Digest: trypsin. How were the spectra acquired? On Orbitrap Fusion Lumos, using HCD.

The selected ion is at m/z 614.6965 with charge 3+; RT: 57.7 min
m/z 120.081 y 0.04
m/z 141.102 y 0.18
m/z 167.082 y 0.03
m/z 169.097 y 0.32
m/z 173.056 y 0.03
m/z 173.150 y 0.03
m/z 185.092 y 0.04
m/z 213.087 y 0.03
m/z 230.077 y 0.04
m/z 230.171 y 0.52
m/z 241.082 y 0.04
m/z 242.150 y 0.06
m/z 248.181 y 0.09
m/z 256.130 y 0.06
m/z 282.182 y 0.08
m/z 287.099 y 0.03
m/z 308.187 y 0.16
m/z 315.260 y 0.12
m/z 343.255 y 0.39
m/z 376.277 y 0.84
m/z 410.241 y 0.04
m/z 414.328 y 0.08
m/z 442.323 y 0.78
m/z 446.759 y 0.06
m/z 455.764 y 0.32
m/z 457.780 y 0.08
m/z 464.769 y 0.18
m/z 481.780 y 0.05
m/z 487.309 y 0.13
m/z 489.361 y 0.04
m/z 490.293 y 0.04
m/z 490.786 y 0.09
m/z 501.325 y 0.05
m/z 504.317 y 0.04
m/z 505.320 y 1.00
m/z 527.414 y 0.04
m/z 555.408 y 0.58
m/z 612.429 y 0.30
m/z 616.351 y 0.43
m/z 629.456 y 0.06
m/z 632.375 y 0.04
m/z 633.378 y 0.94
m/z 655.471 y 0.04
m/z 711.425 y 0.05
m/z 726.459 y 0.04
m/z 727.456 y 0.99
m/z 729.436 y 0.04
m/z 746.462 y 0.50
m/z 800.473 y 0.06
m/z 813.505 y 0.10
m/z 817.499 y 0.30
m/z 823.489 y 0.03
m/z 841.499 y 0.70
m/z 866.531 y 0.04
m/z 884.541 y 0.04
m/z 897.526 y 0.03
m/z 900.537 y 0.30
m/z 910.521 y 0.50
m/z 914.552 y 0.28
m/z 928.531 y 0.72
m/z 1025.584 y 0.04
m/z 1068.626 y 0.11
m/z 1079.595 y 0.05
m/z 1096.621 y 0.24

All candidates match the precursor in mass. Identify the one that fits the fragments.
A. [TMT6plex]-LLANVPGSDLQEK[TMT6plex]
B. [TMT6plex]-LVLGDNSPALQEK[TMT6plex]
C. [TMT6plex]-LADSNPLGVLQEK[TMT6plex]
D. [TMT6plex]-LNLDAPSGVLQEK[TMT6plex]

Choice B ([TMT6plex]-LVLGDNSPALQEK[TMT6plex]).

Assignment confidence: 99%
Fragment annotation: {"internal-PA-CO": 141.10, "internal-SP-H2O": 167.08, "internal-PA": 169.10, "internal-GD": 173.06, "internal-SP": 185.09, "internal-DN": 230.08, "intact tag": 230.17, "internal-LQ": 242.15, "internal-SPA": 256.13, "internal-PAL": 282.18, "internal-GDN": 287.10, "y3-H2O^2+": 308.19, "a1": 315.26, "b1": 343.26, "y1": 376.28, "internal-PALQ": 410.24, "a2": 414.33, "b2": 442.32, "y6^2+": 457.78, "y2-H2O": 487.31, "y2": 505.32, "a3": 527.41, "b3": 555.41, "b4": 612.43, "y3-NH3": 616.35, "y3": 633.38, "b5": 727.46, "y4-NH3": 729.44, "y4": 746.46, "y5-NH3": 800.47, "a6": 813.51, "y5": 817.50, "b6-H2O": 823.49, "b6": 841.50, "y6-NH3": 897.53, "a7": 900.54, "b7-H2O": 910.52, "y6": 914.55, "b7": 928.53, "b8": 1025.58, "a9": 1068.63, "b9-NH3": 1079.60, "b9": 1096.62}